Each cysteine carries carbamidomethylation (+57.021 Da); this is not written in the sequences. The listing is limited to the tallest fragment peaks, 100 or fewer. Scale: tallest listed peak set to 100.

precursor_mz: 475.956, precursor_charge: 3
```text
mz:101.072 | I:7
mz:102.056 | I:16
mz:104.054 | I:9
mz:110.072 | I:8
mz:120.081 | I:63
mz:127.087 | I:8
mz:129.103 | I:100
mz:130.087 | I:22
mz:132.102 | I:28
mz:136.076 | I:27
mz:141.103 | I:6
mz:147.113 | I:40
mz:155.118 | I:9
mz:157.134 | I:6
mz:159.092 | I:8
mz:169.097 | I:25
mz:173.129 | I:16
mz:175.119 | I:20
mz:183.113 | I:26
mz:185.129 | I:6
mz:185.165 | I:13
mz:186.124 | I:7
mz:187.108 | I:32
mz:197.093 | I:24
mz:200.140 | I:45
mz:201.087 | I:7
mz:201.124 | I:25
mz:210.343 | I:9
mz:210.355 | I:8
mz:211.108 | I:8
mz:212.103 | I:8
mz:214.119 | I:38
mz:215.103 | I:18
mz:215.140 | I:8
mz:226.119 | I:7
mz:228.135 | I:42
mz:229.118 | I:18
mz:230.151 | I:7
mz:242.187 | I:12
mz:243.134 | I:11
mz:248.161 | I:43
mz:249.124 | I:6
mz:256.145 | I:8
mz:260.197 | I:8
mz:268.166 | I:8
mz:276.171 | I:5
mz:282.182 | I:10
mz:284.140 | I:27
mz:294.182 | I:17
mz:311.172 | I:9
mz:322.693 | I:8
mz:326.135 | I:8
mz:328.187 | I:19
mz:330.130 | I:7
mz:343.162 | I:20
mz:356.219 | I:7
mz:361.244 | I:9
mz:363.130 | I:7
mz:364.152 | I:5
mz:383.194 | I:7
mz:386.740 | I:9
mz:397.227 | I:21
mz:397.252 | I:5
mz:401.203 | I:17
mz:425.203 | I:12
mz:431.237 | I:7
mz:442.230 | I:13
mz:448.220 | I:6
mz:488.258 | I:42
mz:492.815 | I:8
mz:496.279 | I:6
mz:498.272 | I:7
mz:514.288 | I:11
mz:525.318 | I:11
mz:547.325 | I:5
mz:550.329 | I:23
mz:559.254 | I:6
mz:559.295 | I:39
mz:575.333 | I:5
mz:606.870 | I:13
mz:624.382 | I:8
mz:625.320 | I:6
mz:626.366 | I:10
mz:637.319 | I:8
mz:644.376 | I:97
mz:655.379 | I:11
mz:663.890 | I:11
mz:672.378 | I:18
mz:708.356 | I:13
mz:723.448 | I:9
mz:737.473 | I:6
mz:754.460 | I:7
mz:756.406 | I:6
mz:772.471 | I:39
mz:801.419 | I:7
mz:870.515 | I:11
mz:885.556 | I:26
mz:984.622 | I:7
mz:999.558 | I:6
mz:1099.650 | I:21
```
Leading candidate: VNLDVLKPWITK (near certain)
Modifications: none; Elemental formula: C68H112N16O17; Calculated mass: 1424.8391 Da; Matched intensity: 42%; Bonds covered: 11 of 11; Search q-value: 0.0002; Source protein: Serine/arginine repetitive matrix protein 1 (LOC116302289, A0A6P8IKF5); Precursor neutral mass: 1424.846 Da; Order taken from the database: none
Peak assignments: {"y1": 147.11, "y2": 248.16, "y3": 361.24, "y4": 547.33, "y5": 644.38, "y5^2": 322.69, "y6": 772.47, "y6^2": 386.74, "y7": 885.56, "y8": 984.62, "y8^2": 492.82, "y9": 1099.65, "y9^2": 550.33, "y10^2": 606.87, "y11^2": 663.89, "b2": 214.12, "b4": 442.23, "y1-H2O": 129.10, "y1-NH3": 130.09, "y2-H2O": 230.15, "y5-H2O": 626.37, "y6-H2O": 754.46, "y11-NH3^2": 655.38, "b2-NH3": 197.09, "b4-NH3": 425.20, "a2": 186.12, "internal LDV": 328.19, "internal NLD": 343.16, "internal PWIT": 498.27, "internal LKPW": 525.32, "immonium W": 159.09}

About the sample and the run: Species sampled: Actinia fragacea. Sample details: extract: SDT buffer protein extract, trypsin digest. The digest was prepared with trypsin. The peptide ions were fragmented by HCD; the mass spectrometer was Q Exactive HF.